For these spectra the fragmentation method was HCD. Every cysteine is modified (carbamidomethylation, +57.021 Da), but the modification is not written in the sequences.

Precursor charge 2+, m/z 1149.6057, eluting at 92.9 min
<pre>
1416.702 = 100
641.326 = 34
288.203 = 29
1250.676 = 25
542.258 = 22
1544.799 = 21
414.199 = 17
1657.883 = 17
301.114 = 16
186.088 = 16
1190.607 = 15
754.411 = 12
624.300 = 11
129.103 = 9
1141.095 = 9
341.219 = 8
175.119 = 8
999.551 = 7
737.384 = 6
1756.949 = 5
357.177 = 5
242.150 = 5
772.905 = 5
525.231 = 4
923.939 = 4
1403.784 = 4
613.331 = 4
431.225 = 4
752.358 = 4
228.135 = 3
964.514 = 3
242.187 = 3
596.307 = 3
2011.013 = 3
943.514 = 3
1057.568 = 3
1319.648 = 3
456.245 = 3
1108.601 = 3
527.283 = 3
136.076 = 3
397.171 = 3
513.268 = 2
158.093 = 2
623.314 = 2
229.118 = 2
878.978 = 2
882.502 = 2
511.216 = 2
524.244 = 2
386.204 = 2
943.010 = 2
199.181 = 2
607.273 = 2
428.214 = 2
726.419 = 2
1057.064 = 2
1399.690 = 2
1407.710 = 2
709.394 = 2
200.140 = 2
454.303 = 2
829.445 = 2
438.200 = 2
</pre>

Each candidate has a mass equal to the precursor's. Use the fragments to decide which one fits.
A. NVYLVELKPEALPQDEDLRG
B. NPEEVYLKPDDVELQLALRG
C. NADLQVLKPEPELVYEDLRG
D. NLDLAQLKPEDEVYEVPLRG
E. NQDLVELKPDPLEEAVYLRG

(C)
Matched b and y fragment ions: 0 for A, 1 for B, 22 for C, 3 for D and 0 for E.

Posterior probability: 99%
Annotation:
y6	752.358
y8	964.514
y10	1190.607
y11	1319.648
y12	1416.702
y13	1544.799
y13(2+)	772.905
y14	1657.883
y14(2+)	829.445
y15	1756.949
y15(2+)	878.978
y16(2+)	943.010
y17(2+)	999.551
y18(2+)	1057.064
b2	186.088
b3	301.114
b4	414.199
b5	542.258
b6	641.326
b7	754.411
b8	882.502
b10	1108.601
b4-NH3	397.171
b5-H2O	524.244
b5-NH3	525.231
b6-H2O	623.314
b6-NH3	624.300
b7-NH3	737.384
a2	158.093
a4	386.204
a6	613.331
a7	726.419
p-NH3(2+)	1141.095
internal QV-CO	200.140
internal QV	228.135
internal DL	229.118
internal LQ	242.150
internal LK	242.187
internal LQV	341.219
internal DLQ	357.177
internal ADLQ	428.214
internal LQVL	454.303
internal DLQV	456.245
imm. Y	136.076
y16(2+)+i	943.514
y18(2+)+i	1057.568